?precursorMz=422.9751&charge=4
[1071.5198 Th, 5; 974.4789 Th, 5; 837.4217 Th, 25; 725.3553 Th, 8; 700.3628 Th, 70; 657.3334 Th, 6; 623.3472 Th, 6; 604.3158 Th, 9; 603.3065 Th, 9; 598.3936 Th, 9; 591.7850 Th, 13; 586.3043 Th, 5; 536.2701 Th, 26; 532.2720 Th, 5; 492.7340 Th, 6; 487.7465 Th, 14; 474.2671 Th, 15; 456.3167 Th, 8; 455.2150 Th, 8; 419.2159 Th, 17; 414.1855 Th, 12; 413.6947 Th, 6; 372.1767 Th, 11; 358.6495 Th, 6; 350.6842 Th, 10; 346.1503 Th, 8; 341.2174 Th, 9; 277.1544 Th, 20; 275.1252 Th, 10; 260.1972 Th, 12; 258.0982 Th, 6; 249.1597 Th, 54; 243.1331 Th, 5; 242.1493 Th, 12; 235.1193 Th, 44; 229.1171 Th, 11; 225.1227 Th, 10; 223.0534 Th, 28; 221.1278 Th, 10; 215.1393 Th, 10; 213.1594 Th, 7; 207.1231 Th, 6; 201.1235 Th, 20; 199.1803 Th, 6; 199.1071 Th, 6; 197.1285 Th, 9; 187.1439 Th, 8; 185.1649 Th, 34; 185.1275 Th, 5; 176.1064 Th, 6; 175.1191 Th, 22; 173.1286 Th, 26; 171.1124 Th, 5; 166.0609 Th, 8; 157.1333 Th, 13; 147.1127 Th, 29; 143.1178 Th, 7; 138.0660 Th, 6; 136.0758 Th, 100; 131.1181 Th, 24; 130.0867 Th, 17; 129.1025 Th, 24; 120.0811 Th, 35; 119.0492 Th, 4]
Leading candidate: VLYLEPHHPEGLER
Chance of being right: 99%
PTMs: none; Formula: C77H117N21O22; Theoretical neutral mass: 1687.8682 Da; Share of listed intensity explained: 39%; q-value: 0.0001; Taxon: Caenorhabditis elegans; Observed mass: 1687.871 Da
Annotated peaks: 136.08 = immonium Y; 700.36 = y6; 185.16 = a2; 536.27 = y9++; 837.42 = y7; 175.12 = y1; 419.22 = y7++; 474.27 = y4; 487.75 = y8++; 591.79 = y10-H2O++; 372.18 = int. PHH; 350.68 = y6++; 603.31 = y5; 213.16 = b2; 657.33 = y11++; 974.48 = y8

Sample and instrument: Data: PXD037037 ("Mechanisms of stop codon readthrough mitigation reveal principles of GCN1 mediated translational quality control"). Species listed for the study: Caenorhabditis elegans and Homo sapiens. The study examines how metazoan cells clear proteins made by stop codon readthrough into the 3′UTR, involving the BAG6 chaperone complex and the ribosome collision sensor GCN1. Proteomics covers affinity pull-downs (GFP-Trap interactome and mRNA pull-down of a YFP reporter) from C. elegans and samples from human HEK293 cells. The digestion used trypsin. Instrument: Q Exactive HF, HCD.